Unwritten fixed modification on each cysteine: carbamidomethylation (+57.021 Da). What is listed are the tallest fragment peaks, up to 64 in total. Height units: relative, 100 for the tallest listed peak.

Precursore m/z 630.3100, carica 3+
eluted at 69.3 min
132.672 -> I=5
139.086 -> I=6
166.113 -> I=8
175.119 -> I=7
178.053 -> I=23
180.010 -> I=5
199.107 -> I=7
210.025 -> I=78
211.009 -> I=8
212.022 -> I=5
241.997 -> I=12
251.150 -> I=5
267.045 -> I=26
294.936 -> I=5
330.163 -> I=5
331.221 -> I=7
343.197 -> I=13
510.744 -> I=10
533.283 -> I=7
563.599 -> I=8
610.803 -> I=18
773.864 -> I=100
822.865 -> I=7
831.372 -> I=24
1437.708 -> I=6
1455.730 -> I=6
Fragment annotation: 773.864 [y13²⁺]; 831.372 [y14²⁺]; 610.803 [y10²⁺]; 343.197 [b3]; 510.744 [y8²⁺]; 166.113 [y2²⁺]; 175.119 [y1]; 533.283 [y4]; 822.865 [y14-NH3²⁺]; 331.221 [y2]
Shortlist:
* KVDPNDLSPQFDSDRR	fairly confident
Modified residues: none; Formula: C79H125N25O29; Calculated mass: 1887.9075 Da; Precursor mass error: +0.4 ppm; Intensity explained: 49%; Cleavages seen: 7 of 15; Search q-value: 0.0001; Neutral mass: 1887.908 Da

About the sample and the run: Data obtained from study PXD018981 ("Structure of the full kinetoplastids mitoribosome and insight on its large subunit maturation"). Organisms in this study: Leishmania tarentolae and Trypanosoma cruzi cruzi. Cryo-EM study of mitoribosomes purified from the kinetoplastid parasites Leishmania tarentolae and Trypanosoma cruzi. Proteomics of the purified mitoribosome samples identifies their protein composition. The two species are analysed separately, without a treatment comparison. Proteolysis was carried out with trypsin. MS used: Q Exactive.